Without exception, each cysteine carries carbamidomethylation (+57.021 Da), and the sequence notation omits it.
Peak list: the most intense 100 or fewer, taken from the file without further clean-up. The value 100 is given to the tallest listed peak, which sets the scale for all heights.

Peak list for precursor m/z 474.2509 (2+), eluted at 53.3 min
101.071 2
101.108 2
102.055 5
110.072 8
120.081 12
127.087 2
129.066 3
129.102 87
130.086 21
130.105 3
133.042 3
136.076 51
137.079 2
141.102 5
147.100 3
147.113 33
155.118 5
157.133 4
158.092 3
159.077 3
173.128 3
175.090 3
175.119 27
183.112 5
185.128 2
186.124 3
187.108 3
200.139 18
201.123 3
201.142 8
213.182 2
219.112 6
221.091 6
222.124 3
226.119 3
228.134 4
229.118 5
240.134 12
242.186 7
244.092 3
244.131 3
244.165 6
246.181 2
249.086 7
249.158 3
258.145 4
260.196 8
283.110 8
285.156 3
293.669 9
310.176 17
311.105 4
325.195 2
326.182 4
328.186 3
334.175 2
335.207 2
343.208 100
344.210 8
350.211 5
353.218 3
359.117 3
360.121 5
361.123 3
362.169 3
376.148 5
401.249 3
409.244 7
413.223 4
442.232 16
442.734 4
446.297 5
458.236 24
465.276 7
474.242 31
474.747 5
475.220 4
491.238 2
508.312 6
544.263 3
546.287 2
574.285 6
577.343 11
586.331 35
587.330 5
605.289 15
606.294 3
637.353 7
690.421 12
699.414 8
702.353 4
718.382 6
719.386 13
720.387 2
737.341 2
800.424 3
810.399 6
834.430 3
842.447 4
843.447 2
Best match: (+27.99)-GYLKDPAR
Match confidence: 80%
Observed mass: 946.487 Da
Peak identities: 101.108 imm. K; 136.076 imm. Y; 137.079 imm. Y isotope; 158.092 y1-NH3; 175.119 y1; 221.091 a2; 249.086 b2; 285.156 y5-NH3²⁺; 293.669 y5²⁺; 325.195 y3-H2O; 326.182 y3-NH3; 334.175 a3; 343.208 y3; 344.210 y3 isotope; 350.211 y6²⁺; 362.169 b3; 458.236 y4; 586.331 y5; 587.330 y5 isotope; 605.289 b5; 606.294 b5 isotope; 699.414 y6

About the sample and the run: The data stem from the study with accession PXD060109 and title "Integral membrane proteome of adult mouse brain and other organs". The biological source of the sample is Mus musculus. Sample details: genotype: wild type; material: skeletal muscle; extract: integral membrane fraction (carbonate-extracted); time: adult. Proteolytic enzyme: trypsin.